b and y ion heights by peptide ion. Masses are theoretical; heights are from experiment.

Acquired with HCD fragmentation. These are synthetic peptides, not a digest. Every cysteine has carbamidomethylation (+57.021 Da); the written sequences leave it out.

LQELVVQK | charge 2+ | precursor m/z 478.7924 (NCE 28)
147.113:17% = y1,
242.150:57% = b2,
275.171:11% = y2,
371.193:13% = b3,
374.240:15% = y3,
422.250:8% = y7^2,
473.308:9% = y4,
586.392:17% = y5,
715.435:100% = y6,
843.493:15% = y7

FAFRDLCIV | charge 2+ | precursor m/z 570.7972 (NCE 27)
118.086:11% = y1,
219.113:9% = b2,
231.170:18% = y2,
375.700:2% = b6^2,
391.201:3% = y3,
455.716:26% = b7^2,
512.258:3% = b8^2,
522.282:2% = b4,
637.309:4% = b5,
750.393:20% = b6,
775.413:2% = y6,
910.424:100% = b7,
922.482:15% = y7,
993.519:4% = y8,
1023.508:30% = b8

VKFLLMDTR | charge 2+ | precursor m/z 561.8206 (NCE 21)
228.171:39% = b2,
276.167:52% = y2,
375.239:8% = b3,
391.194:3% = y3,
488.323:6% = b4,
512.286:17% = y8^2,
522.234:17% = y4,
601.407:10% = b5,
635.318:18% = y5,
732.448:3% = b6,
748.402:21% = y6,
847.475:47% = b7,
895.471:100% = y7

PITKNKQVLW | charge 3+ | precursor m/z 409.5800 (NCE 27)
205.097:100% = y1,
211.144:33% = b2,
220.647:1% = b4^2,
312.192:6% = b3,
318.181:17% = y2,
341.716:3% = b6^2,
405.745:19% = b7^2,
440.287:4% = b4,
455.279:52% = b8^2,
458.274:3% = y7^2,
508.798:17% = y8^2,
511.821:65% = b9^2,
554.330:2% = b5,
565.340:17% = y9^2,
673.403:1% = y5,
682.425:6% = b6,
787.446:3% = y6,
810.483:5% = b7,
909.552:7% = b8